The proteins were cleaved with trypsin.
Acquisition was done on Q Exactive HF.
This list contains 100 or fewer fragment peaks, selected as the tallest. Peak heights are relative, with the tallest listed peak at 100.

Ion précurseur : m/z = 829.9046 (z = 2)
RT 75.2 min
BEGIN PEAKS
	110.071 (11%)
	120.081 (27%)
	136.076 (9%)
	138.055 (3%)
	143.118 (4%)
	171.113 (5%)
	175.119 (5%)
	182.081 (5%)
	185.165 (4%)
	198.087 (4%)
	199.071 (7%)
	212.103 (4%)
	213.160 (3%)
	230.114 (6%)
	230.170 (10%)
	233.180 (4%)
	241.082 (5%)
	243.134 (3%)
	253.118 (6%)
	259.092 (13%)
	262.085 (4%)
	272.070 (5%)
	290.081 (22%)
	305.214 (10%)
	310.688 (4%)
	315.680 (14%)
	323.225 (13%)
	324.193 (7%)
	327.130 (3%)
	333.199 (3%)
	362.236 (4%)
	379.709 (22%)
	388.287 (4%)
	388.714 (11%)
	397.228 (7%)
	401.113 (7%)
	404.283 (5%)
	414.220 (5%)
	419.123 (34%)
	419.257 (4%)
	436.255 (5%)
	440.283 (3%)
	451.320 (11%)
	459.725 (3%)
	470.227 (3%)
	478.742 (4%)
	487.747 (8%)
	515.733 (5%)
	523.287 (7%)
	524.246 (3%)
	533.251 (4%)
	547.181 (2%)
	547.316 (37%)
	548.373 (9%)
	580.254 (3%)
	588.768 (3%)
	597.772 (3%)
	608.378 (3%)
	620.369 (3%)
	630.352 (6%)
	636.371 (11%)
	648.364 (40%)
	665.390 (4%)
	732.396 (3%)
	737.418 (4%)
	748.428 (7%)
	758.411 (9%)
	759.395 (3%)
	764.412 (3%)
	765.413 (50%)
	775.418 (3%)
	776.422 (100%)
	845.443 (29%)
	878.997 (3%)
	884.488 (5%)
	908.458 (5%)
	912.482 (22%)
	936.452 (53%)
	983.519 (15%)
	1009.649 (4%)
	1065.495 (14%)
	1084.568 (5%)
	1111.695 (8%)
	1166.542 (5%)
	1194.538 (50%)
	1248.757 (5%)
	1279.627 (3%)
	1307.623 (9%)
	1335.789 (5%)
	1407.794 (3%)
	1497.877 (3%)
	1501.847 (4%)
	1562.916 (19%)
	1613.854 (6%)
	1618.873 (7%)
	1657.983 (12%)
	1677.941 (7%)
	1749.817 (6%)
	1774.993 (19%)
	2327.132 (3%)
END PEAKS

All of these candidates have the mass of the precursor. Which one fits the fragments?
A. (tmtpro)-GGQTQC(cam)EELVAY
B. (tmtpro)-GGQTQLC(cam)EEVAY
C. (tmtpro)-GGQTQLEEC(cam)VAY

A fits best. A count of matched b and y ions gives 11 for A, 8 for B and 8 for C.

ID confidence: 99%
Assigned peaks: 776.422 [b(5)]; 936.452 [b(6)]; 1194.538 [b(8)]; 648.364 [b(4)]; 547.316 [b(3)]; 419.123 [C(cam)EE internal]; 1065.495 [b(7)]; 305.214 [whole tag]; 1307.623 [b(9)]; 758.411 [b(5)-H2O]; 136.076 [immonium Y]; 401.113 [C(cam)EE-H2O internal]; 748.428 [a(5)]; 630.352 [b(4)-H2O]; 253.118 [y(2)]; 1166.542 [a(8)]; 182.081 [y(1)]; 908.458 [a(6)]; 419.257 [b(2)]; 362.236 [b(1)]; 1279.627 [a(9)]; 620.369 [a(4)]; 759.395 [b(5)-NH3]; 547.181 [QC(cam)EE internal]